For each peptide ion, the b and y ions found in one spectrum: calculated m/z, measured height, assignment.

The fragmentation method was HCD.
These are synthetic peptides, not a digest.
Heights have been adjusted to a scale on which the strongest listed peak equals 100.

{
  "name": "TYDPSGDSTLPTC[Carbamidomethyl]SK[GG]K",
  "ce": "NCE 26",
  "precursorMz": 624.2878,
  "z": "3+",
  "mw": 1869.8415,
  "Mz": [147.1128, 265.1183, 380.1452, 389.2507, 417.7105, 474.2526, 476.2827, 636.3134, 654.3167, 697.8326, 736.2784, 737.3610, 746.3590, 803.8725, 823.3104, 834.4138, 885.4042, 924.3582, 947.4979, 1037.4421, 1048.5455, 1135.5776, 1250.6045, 1307.6260, 1394.6580],
  "h": [2, 24, 26, 2, 65, 6, 4, 7, 3, 5, 3, 16, 80, 59, 3, 100, 3, 13, 6, 6, 3, 3, 1, 2, 1],
  "assignment": ["y1", "b2", "b3", "y2", "y6^2", "y7^2", "y3", "y4", "y11^2", "y12^2", "b7", "y5", "y13^2", "y14^2", "b8", "y6", "y15^2", "b9", "y7", "b10", "y8", "y9", "y10", "y11", "y12"]
}

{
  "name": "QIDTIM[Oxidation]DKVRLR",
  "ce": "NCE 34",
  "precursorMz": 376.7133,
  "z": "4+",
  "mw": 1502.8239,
  "Mz": [175.1190, 242.1499, 272.1899, 288.2030, 311.8481, 336.2374, 349.5428, 357.1768, 383.2254, 393.7509, 421.5677, 444.3041, 467.2686, 523.8106, 574.3344, 631.8479, 671.4675],
  "h": [36, 8, 5, 8, 2, 100, 6, 3, 6, 39, 2, 2, 71, 26, 14, 8, 3],
  "assignment": ["y1", "b2", "y4^2", "y2", "y7^3", "y5^2", "y8^3", "b3", "y9^3", "y6^2", "y10^3", "y3", "y7^2", "y8^2", "y9^2", "y10^2", "y5"]
}

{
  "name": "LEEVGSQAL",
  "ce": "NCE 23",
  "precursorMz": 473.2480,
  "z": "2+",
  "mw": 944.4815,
  "Mz": [132.1019, 203.1390, 243.1339, 331.1976, 372.1765, 471.2449, 475.2511, 528.2664, 574.3195, 615.2985, 703.3621, 743.3570, 814.3941],
  "h": [100, 54, 42, 5, 45, 17, 9, 14, 8, 12, 8, 46, 58],
  "assignment": ["y1", "y2", "b2", "y3", "b3", "b4", "y5", "b5", "y6", "b6", "y7", "b7", "b8"]
}

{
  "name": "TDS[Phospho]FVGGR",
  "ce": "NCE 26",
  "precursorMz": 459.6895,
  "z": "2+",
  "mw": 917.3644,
  "Mz": [175.1190, 217.0819, 232.1404, 289.1619, 384.0803, 388.2303, 409.1656, 535.2987, 702.2971, 817.3240],
  "h": [6, 47, 7, 100, 7, 72, 3, 37, 44, 8],
  "assignment": ["y1", "b2", "y2", "y3", "b3", "y4", "y7^2", "y5", "y6", "y7"]
}

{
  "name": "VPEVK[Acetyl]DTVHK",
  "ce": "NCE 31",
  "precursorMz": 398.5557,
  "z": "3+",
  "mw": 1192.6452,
  "Mz": [142.5895, 147.1128, 192.1237, 197.1284, 242.6475, 284.1717, 298.1761, 300.1610, 326.1711, 383.2401, 385.2138, 434.7480, 484.2878, 499.2693, 547.7957, 599.3148, 710.3719, 769.4203, 811.4196, 868.4887, 997.5313],
  "h": [2, 34, 2, 9, 20, 100, 5, 2, 42, 22, 31, 21, 36, 9, 55, 58, 2, 49, 8, 45, 23],
  "assignment": ["y2^2", "y1", "y3^2", "b2", "y4^2", "y2", "b5^2", "y5^2", "b3", "y3", "y6^2", "y7^2", "y4", "y8^2", "y9^2", "y5", "b6", "y6", "b7", "y7", "y8"]
}

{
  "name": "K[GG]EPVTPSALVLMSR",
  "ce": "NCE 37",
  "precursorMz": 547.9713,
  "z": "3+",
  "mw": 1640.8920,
  "Mz": [175.1190, 262.1510, 372.1878, 393.1915, 427.2243, 506.2755, 568.3090, 605.3439, 669.3566, 718.4280, 789.4651, 853.4414, 876.4971, 924.4785, 973.5499, 1037.5626],
  "h": [29, 11, 23, 40, 4, 100, 20, 85, 48, 33, 26, 7, 29, 26, 21, 8],
  "assignment": ["y1", "y2", "b2", "y3", "b7^2", "y4", "b4", "y5", "b5", "y6", "y7", "b7", "y8", "b8", "y9", "b9"]
}

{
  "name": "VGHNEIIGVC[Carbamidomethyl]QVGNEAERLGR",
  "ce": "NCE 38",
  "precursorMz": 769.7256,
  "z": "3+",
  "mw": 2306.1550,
  "Mz": [157.0972, 175.1190, 232.1404, 251.1664, 294.1561, 345.2245, 351.2063, 408.1990, 537.2416, 550.7940, 650.3256, 694.8386, 701.4053, 744.3728, 763.4097, 772.8835, 820.4312, 829.4256, 885.9676, 944.4908, 950.4889, 1001.5123, 1007.5104, 1388.6699],
  "h": [6, 69, 10, 10, 57, 25, 8, 18, 29, 8, 18, 18, 16, 12, 8, 96, 12, 100, 51, 10, 41, 18, 73, 12],
  "assignment": ["b2", "y1", "y2", "y4^2", "b3", "y3", "y6^2", "b4", "b5", "y10^2", "b6", "y12^2", "y6", "y13^2", "b7", "y14^2", "b8", "y15^2", "y16^2", "y8", "y17^2", "y9", "y18^2", "y12"]
}

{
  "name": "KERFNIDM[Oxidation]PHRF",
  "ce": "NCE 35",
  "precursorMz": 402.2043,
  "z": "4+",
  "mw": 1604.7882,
  "Mz": [166.0863, 230.1268, 235.1163, 258.1448, 278.6532, 281.1608, 322.1874, 338.1823, 352.1709, 394.7243, 409.6843, 452.2378, 459.2463, 466.2263, 480.9103, 493.2383, 556.2991, 675.3573, 703.3344, 818.3614],
  "h": [29, 11, 6, 1, 62, 2, 33, 5, 6, 4, 6, 12, 62, 22, 1, 12, 100, 3, 4, 4],
  "assignment": ["y1", "y3^2", "y5^3", "b2", "y4^2", "b4^2", "y2", "b5^2", "y5^2", "b6^2", "y6^2", "b7^2", "y3", "y7^2", "b11^3", "y11^3", "y4", "b5", "y5", "y6"]
}

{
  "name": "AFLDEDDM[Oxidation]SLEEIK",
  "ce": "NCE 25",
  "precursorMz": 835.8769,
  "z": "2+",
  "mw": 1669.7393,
  "Mz": [147.1128, 219.1128, 260.1969, 332.1969, 389.2395, 447.2238, 518.2820, 576.2664, 612.7687, 631.3661, 670.2821, 691.2933, 718.3981, 726.8242, 800.3583, 806.3203, 865.4335, 953.3557, 980.4605, 1040.3877, 1095.4874, 1153.4718, 1224.5300, 1282.5144, 1339.5570, 1411.5570, 1452.6410],
  "h": [25, 100, 27, 28, 24, 23, 32, 11, 8, 8, 9, 6, 22, 79, 15, 5, 15, 2, 28, 2, 56, 6, 44, 5, 83, 6, 24],
  "assignment": ["y1", "b2", "y2", "b3", "y3", "b4", "y4", "b5", "y10^2", "y5", "y11^2", "b6", "y6", "y12^2", "y13^2", "b7", "y7", "b8", "y8", "b9", "y9", "b10", "y10", "b11", "y11", "b12", "y12"]
}

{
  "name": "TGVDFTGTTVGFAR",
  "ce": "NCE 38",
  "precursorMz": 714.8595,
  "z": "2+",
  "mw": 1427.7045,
  "Mz": [159.0764, 175.1190, 246.1561, 258.1448, 373.1718, 393.2245, 450.2459, 520.2402, 549.3143, 650.3621, 751.4097, 808.4312, 909.4789, 1056.5472, 1171.5742, 1270.6426, 1327.6641],
  "h": [87, 54, 14, 33, 47, 7, 41, 4, 23, 28, 22, 100, 96, 50, 56, 3, 2],
  "assignment": ["b2", "y1", "y2", "b3", "b4", "y3", "y4", "b5", "y5", "y6", "y7", "y8", "y9", "y10", "y11", "y12", "y13"]
}

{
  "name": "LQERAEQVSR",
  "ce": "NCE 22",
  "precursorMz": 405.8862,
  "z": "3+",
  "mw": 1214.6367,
  "Mz": [242.1499, 262.1510, 361.2194, 364.1903, 423.2330, 428.2196, 487.7543, 489.2780, 551.7836, 727.3734],
  "h": [12, 4, 6, 3, 5, 2, 100, 5, 76, 1],
  "assignment": ["b2", "y2", "y3", "b6^2", "y7^2", "b7^2", "y8^2", "y4", "y9^2", "b6"]
}

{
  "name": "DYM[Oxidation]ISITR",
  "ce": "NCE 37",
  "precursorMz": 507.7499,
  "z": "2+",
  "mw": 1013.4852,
  "Mz": [175.1190, 276.1666, 279.0975, 389.2507, 426.1329, 476.2827, 589.3668, 736.4022],
  "h": [25, 15, 15, 16, 24, 100, 95, 20],
  "assignment": ["y1", "y2", "b2", "y3", "b3", "y4", "y5", "y6"]
}

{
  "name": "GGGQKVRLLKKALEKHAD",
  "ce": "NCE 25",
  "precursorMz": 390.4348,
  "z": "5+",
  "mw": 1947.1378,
  "Mz": [115.0502, 134.0448, 172.0717, 205.0819, 235.6215, 304.5030, 342.1408, 342.2010, 347.2014, 356.6848, 389.2558, 392.2034, 398.7430, 412.9348, 450.6295, 455.2851, 456.2509, 470.2358, 474.6244, 493.6437, 507.6472, 519.3326, 520.2984, 536.3420, 550.3455, 593.0317, 599.2784, 712.3624, 783.3995, 909.5629],
  "h": [50, 77, 5, 45, 18, 32, 32, 14, 5, 27, 82, 77, 18, 14, 9, 100, 64, 23, 23, 14, 36, 45, 14, 14, 82, 9, 32, 14, 14, 5],
  "assignment": ["b2", "y1", "b3", "y2", "y4^2", "y8^3", "y3", "b7^2", "y9^3", "y6^2", "b11^3", "y7^2", "b8^2", "b12^3", "b13^3", "b9^2", "y8^2", "y4", "y12^3", "b14^3", "y13^3", "b10^2", "y9^2", "b15^3", "y14^3", "y15^3", "y5", "y6", "y7", "b9"]
}